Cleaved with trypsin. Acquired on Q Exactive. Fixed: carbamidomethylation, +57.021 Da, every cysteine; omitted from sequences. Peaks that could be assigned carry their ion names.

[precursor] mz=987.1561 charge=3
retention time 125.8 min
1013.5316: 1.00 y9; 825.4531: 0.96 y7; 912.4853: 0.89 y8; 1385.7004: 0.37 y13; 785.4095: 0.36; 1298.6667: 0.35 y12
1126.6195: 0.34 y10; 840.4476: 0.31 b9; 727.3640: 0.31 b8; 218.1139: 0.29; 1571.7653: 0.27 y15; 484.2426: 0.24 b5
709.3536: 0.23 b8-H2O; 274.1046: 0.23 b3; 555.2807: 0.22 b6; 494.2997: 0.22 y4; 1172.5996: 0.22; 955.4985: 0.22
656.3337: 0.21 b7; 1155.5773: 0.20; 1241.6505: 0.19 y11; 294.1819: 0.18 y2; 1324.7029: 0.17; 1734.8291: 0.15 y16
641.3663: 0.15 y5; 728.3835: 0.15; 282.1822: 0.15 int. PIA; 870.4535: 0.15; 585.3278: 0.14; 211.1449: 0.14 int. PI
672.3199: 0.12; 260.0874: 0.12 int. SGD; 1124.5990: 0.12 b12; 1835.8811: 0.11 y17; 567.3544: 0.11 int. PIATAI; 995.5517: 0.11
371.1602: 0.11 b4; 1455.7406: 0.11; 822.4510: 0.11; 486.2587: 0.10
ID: SGEPIATAIGNLTYGESGDLTSPSFSLFK
Match confidence: 99%
Competing matches: nothing close
Modifications: none | Molecular formula: C132H203N31O46 | Precursor mass error: -1.1 ppm | Explained intensity: 76% | Cleavages seen: 20 of 28 | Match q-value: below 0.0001